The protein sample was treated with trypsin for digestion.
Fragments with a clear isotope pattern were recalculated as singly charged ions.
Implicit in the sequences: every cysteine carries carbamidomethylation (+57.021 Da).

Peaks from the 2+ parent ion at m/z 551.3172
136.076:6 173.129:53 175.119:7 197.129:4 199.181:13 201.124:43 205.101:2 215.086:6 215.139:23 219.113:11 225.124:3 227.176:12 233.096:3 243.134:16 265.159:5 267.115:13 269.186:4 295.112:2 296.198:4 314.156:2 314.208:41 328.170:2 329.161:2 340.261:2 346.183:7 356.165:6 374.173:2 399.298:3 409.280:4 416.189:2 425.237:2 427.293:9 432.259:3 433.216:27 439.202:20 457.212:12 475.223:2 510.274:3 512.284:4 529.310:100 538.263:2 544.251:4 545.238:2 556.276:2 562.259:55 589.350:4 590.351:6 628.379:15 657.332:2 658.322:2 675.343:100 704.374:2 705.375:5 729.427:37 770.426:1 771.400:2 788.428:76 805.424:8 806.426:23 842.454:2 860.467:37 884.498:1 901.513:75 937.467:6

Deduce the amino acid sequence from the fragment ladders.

Since the precursor at m/z 551.3172 has charge 2+, its neutral mass is 1100.620 Da.

y ions read from the C-terminal end; the starting point is water plus a proton (19.018):
y1 175.119: +156.101 = R
y3 346.183: +171.064 = a gap that fits G + N (order open)
y4 433.216: +87.033 = S
y5 562.259: +129.043 = E
y6 675.343: +113.084 = L/I
y7 788.428: +113.085 = L/I
y8 901.513: +113.085 = L/I
The last y ion falls 200.11 short of MH+, which corresponds to a gap that fits L/I + S, or T + V (order open)

b series, N-terminal end first, starting from the mass of a proton (1.007):
b2 201.124: +200.117 = a gap that fits L/I + S, or T + V (order open)
b3 314.208: +113.084 = L/I
b4 427.293: +113.085 = L/I

Putting the steps together: [200.117]LLLES[171.064]R. This is not a full sequence. Leu and Ile weigh the same, so both are written L.

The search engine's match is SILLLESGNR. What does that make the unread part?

- SI: calculated 200.116, observed 200.117
- GN: calculated 171.064, observed 171.064
Calculated mass 1100.619 Da; observed 1100.620 Da.

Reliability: 99%
Fragment annotation:
a2 173.129
y1 175.119
internal IL-CO 199.181
b2 201.124
internal LE-CO 215.139
internal LE-H2O 225.124
internal IL 227.176
internal LE 243.134
b3-H2O 296.198
b3 314.208
y3-NH3 329.161
internal ILL 340.261
y3 346.183
a4 399.298
b4-H2O 409.280
y4-NH3 416.189
b4 427.293
y4 433.216
y5-H2O 544.251
y5-NH3 545.238
y5 562.259
y6-H2O 657.332
y6-NH3 658.322
y6 675.343
y7-NH3 771.400
y7 788.428
y8 901.513